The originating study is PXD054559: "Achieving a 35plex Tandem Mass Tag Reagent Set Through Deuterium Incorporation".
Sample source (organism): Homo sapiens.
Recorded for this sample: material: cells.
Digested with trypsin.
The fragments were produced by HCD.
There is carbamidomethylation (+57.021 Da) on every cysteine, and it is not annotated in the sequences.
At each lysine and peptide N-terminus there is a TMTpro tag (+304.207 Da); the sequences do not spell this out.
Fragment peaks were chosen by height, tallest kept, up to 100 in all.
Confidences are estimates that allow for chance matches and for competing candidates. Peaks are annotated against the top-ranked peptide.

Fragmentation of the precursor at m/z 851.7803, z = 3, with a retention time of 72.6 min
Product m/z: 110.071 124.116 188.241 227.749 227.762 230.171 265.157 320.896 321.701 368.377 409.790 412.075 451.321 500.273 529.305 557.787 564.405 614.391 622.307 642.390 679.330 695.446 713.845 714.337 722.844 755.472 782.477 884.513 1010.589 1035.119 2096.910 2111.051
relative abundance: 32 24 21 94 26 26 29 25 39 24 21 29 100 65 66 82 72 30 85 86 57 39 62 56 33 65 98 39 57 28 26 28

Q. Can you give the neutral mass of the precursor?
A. 2552.319 Da. Working: subtract the proton mass 1.00728 from the m/z, then multiply by 3.

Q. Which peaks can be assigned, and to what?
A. {"451.321": "y1 +K", "564.405": "y2 +L", "695.446": "y3 +M", "782.477": "y4 +S", "1010.589": "y6 +DI", "529.305": "b2 +SH", "265.157": "b2^2", "642.390": "b3 +I", "321.701": "b3^2", "755.472": "b4 +L", "884.513": "b5 +E", "500.273": "b6^2 +D", "557.787": "b7^2 +D", "622.307": "b8^2 +E", "679.330": "b9^2 +N", "722.844": "b10^2 +S", "713.845": "b10-H2O^2", "714.337": "b10-NH3^2", "614.391": "a3", "110.071": "immonium H"}

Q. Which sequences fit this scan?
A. {"SHILEDDENSVDISMLK": 0.99}

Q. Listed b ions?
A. b2, b3, b4, b5, b6, b7, b8, b9 and b10.